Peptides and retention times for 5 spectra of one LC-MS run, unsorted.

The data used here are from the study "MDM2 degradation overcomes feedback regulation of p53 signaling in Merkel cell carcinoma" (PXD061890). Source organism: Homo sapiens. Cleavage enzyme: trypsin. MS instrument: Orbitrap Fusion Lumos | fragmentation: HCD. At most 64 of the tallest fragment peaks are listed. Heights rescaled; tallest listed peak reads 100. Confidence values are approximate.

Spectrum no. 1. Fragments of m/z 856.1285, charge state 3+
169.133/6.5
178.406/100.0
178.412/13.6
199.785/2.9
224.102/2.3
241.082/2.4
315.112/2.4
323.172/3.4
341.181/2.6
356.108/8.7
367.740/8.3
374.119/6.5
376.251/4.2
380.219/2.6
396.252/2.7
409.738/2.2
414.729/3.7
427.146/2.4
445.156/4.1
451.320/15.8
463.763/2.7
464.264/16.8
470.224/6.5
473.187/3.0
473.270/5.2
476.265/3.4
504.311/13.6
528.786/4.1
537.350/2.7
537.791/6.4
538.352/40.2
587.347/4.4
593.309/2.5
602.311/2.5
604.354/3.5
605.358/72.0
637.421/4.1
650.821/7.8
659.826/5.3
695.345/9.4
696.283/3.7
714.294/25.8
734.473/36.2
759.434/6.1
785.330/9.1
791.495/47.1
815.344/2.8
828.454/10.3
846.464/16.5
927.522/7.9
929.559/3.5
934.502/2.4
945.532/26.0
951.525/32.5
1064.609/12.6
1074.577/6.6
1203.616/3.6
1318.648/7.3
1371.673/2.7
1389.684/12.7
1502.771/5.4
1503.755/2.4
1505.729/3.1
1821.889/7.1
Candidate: (tmtpro)-AQTPGSVEEDALLC(cam)GPVSK(tmtpro)
Probability: 99%
Alternative assignments: none found
Assigned peaks:
m/z 315.112: internal-C(cam)GP
m/z 341.181: internal-PGSV
m/z 356.108: internal-EED-H2O
m/z 367.740: y4++
m/z 374.119: internal-EED
m/z 376.251: b1
m/z 396.252: y5++
m/z 445.156: internal-EEDA
m/z 451.320: y1
m/z 470.224: internal-PGSVE
m/z 473.187: internal-VEED
m/z 476.265: y6++
m/z 504.311: b2
m/z 538.352: y2
m/z 587.347: b3-H2O
m/z 605.358: b3
m/z 637.421: y3
m/z 734.473: y4
m/z 759.434: b5
m/z 791.495: y5
m/z 828.454: b6-H2O
m/z 846.464: b6
m/z 927.522: b7-H2O
m/z 934.502: y6-NH3
m/z 945.532: b7
m/z 951.525: y6
m/z 1064.609: y7
m/z 1074.577: b8
m/z 1203.616: b9
m/z 1318.648: b10
m/z 1371.673: b11-H2O
m/z 1389.684: b11
m/z 1502.771: b12
Eluted at 54.0 min

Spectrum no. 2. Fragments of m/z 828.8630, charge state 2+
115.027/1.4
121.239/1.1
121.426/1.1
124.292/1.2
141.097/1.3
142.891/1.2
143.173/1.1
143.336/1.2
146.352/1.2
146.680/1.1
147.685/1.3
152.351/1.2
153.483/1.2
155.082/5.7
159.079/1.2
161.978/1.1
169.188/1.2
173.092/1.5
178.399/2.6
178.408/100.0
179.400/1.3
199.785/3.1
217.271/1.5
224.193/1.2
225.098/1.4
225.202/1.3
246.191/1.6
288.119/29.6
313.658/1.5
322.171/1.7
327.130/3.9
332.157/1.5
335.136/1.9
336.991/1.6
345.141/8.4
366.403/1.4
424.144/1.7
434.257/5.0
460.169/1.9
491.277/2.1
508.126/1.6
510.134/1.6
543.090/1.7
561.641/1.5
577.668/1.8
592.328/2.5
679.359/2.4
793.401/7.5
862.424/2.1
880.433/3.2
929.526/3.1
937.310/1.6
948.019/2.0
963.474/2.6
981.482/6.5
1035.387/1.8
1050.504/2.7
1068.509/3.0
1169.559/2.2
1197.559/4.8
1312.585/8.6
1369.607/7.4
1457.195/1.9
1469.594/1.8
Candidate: (tmtpro)-EGTSNSTSEDGPGD
Probability: 99%
Alternative assignments: none found
Assigned peaks:
m/z 288.119: y3
m/z 327.130: y4-H2O
m/z 345.141: y4
m/z 434.257: b1
m/z 460.169: y5
m/z 491.277: b2
m/z 592.328: b3
m/z 679.359: b4
m/z 793.401: b5
m/z 862.424: b6-H2O
m/z 880.433: b6
m/z 963.474: b7-H2O
m/z 981.482: b7
m/z 1050.504: b8-H2O
m/z 1068.509: b8
m/z 1169.559: a9
m/z 1197.559: b9
m/z 1312.585: b10
m/z 1369.607: b11
Eluted at 7.1 min

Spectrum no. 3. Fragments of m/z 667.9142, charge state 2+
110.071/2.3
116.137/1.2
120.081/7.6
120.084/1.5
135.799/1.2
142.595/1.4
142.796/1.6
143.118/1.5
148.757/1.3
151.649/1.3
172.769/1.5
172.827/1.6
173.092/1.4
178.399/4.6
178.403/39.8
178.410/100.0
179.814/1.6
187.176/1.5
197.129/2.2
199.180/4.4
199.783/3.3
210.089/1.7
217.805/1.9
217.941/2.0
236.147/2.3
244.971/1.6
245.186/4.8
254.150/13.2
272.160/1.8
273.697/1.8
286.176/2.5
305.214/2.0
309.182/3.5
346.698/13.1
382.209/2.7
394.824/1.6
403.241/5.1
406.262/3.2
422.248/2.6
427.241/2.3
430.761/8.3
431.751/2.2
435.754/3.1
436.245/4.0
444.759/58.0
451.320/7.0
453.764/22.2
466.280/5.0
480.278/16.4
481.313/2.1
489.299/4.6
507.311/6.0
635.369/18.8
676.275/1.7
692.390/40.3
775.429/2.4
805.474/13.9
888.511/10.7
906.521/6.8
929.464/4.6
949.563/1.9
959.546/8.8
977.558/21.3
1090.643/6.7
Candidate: (tmtpro)-TTQGLTALLL
Probability: 99%
Alternative assignments: none found
Assigned peaks:
m/z 245.186: y2
m/z 254.150: internal-GLT-H2O
m/z 272.160: internal-GLT
m/z 286.176: internal-LTA
m/z 305.214: intact tag
m/z 406.262: b1
m/z 489.299: b2-H2O
m/z 507.311: b2
m/z 635.369: b3
m/z 692.390: b4
m/z 805.474: b5
m/z 888.511: b6-H2O
m/z 906.521: b6
m/z 949.563: a7
m/z 959.546: b7-H2O
m/z 977.558: b7
m/z 1090.643: b8
Eluted at 82.8 min

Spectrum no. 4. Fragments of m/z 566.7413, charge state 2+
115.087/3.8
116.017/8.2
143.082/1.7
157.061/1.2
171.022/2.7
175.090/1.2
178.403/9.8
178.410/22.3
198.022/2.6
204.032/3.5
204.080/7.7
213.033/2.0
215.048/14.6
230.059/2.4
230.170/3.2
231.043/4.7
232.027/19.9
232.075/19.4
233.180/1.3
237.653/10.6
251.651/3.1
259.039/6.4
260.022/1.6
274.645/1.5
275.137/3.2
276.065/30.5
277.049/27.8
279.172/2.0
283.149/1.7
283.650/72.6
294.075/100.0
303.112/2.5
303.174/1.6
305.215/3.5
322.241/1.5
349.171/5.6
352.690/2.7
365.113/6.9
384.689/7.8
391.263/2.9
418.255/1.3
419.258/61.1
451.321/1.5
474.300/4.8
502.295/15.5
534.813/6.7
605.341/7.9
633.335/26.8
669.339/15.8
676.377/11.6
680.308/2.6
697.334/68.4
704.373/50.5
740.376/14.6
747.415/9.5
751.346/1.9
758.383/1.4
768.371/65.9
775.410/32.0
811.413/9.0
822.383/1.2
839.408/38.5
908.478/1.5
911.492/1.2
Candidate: (tmtpro)-NM(ox)MAAC(cam)D
Probability: 85%
Alternative assignments: (tmtpro)-NMM(ox)AAC(cam)D, probability 10%
The site of the modification is ambiguous.
Assigned peaks, taking the likeliest candidate:
m/z 115.087: internal-AA-CO
m/z 143.082: internal-AA
m/z 204.080: internal-AC(cam)-CO
m/z 232.075: internal-AC(cam)
m/z 276.065: y2-H2O
m/z 294.075: y2
m/z 303.112: internal-AAC(cam)
m/z 305.215: intact tag
m/z 365.113: y3
m/z 391.263: a1
m/z 419.258: b1
m/z 502.295: b2-CH4SO
m/z 633.335: b3-CH4SO
m/z 669.339: a3
m/z 680.308: b3-NH3
m/z 697.334: b3
m/z 704.373: b4-CH4SO
m/z 740.376: a4
m/z 751.346: b4-NH3
m/z 768.371: b4
m/z 775.410: b5-CH4SO
m/z 811.413: a5
m/z 822.383: b5-NH3
m/z 839.408: b5
Eluted at 9.1 min

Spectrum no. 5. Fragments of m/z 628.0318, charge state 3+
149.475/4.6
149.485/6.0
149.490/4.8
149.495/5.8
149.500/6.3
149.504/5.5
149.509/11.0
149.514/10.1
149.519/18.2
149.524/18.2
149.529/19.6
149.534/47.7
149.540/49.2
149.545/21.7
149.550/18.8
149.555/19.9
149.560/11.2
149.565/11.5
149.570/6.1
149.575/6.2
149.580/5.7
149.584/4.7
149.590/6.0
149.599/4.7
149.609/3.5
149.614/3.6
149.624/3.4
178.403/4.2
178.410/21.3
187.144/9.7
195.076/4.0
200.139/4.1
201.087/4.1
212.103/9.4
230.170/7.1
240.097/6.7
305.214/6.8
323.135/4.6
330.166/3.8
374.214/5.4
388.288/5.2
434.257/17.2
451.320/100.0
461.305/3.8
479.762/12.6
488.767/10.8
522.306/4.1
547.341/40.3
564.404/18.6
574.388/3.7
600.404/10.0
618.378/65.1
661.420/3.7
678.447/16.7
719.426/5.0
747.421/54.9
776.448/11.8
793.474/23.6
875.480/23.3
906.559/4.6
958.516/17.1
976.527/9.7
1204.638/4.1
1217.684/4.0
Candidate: (tmtpro)-ELAEQTLN(deam)NIK(tmtpro)
Probability: 99%
Alternative assignments: none found
Assigned peaks:
m/z 201.087: internal-AE
m/z 305.214: intact tag
m/z 330.166: internal-TLN(deam)
m/z 434.257: b1
m/z 451.320: y1
m/z 547.341: b2
m/z 564.404: y2
m/z 618.378: b3
m/z 661.420: y3-NH3
m/z 678.447: y3
m/z 719.426: a4
m/z 747.421: b4
m/z 776.448: y4-NH3
m/z 793.474: y4
m/z 875.480: b5
m/z 906.559: y5
m/z 958.516: b6-H2O
m/z 976.527: b6
m/z 1204.638: b8
Eluted at 51.3 min